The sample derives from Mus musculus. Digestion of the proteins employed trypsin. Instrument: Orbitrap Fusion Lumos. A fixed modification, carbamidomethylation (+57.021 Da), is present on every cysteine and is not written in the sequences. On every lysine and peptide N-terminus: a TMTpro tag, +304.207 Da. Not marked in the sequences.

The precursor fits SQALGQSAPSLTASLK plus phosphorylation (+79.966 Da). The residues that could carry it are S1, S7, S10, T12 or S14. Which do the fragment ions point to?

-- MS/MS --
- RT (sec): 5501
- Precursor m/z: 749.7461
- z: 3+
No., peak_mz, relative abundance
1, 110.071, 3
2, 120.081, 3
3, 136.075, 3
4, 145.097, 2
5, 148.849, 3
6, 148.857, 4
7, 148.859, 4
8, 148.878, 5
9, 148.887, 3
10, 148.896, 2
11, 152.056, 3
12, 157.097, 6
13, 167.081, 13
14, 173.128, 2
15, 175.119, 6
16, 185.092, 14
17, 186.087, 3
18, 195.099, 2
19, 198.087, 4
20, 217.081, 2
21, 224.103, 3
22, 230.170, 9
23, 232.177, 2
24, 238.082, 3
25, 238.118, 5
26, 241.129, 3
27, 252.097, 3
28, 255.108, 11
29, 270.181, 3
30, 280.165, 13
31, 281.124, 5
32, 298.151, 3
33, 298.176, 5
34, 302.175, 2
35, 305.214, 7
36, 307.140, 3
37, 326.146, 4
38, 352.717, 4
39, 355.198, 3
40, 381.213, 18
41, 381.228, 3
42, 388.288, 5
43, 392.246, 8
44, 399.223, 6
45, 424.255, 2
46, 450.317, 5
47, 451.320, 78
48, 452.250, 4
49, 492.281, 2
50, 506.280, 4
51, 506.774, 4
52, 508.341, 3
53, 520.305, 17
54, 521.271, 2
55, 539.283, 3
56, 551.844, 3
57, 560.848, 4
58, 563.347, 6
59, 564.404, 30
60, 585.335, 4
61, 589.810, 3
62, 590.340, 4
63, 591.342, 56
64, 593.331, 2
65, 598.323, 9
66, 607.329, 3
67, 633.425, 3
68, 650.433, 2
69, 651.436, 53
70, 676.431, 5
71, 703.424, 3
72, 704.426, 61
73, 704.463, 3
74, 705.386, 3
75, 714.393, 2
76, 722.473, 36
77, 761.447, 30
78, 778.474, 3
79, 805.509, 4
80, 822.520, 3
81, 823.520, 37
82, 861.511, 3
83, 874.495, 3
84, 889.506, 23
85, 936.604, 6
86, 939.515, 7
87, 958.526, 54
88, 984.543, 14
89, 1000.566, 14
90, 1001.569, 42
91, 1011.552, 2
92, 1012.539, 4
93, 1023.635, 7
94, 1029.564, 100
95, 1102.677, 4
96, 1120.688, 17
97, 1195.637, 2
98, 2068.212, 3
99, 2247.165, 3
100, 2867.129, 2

Agreement with y8^2 at 560.848, y7 at 1023.635 and y8 at 1120.688 is found for S7 but not for S10. The observation of y5 at 823.520, y7 at 1023.635 and y8 at 1120.688 is consistent with S7 and inconsistent with T12. The evidence from b3 at 591.342, b4 at 704.426 and b5 at 761.447 fits S7 and not S1. Position of the modification: S7. Written out: SQALGQS[+79.9663]APSLTASLK.

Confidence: 0.99
Peak assignments: 157.097 is int(PS-28) | 167.081 is int(PS-18) | 185.092 is int(PS) | 186.087 is int(GQ) | 280.165 is int(PSL-18) | 298.176 is int(PSL) | 305.214 is intact tag | 392.246 is b1 | 399.223 is int(PSLT) | 451.320 is y1 | 520.305 is b2 | 551.844 is y8-18^2 | 560.848 is y8^2 | 563.347 is a3 | 564.404 is y2 | 591.342 is b3 | 633.425 is y3-18 | 651.436 is y3 | 676.431 is a4 | 704.426 is b4 | 704.463 is y4-18 | 722.473 is y4 | 761.447 is b5 | 805.509 is y5-18 | 823.520 is y5 | 861.511 is a6 | 889.506 is b6 | 936.604 is y6 | 958.526 is b7-98 | 1023.635 is y7 | 1029.564 is b8-98 | 1102.677 is y8-18 | 1120.688 is y8